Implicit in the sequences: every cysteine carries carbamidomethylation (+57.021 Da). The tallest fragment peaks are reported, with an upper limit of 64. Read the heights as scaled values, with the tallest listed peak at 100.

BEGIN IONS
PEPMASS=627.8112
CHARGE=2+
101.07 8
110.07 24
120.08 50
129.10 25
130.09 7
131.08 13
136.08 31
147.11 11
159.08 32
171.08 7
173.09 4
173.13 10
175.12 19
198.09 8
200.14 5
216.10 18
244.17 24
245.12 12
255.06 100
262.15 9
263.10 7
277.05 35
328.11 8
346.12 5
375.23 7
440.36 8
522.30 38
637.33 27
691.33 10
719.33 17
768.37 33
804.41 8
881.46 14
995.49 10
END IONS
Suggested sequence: TGTNLMDFLSR (confidence 0.99)
Modified residues: none; Chemical formula: C53H87N15O18S; Calculated monoisotopic mass: 1253.6074 Da; Error: +0.3 ppm; Explained intensity: 46%; From protein: Apolipoprotein A-II (Apoa2, P04638); Position in protein: 79-89; Species: Rattus norvegicus; Observed mass: 1253.608 Da; Order not fixed by the main ion series: T1-G2
Fragment assignments: y1 175.12 | y2 262.15 | y3 375.23 | y4 522.30 | y5 637.33 | y6 768.37 | y7 881.46 | y8 995.49 | b2 159.08 | y2-NH3 245.12 | a2 131.08 | internal TN-H2O 198.09 | internal TN 216.10 | internal DF 263.10 | imm. F 120.08

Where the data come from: The sample material stems from Rattus norvegicus. Sample details: method: nanoLC-MS/MS, data-dependent acquisition, label-free. Protease for the digest: trypsin.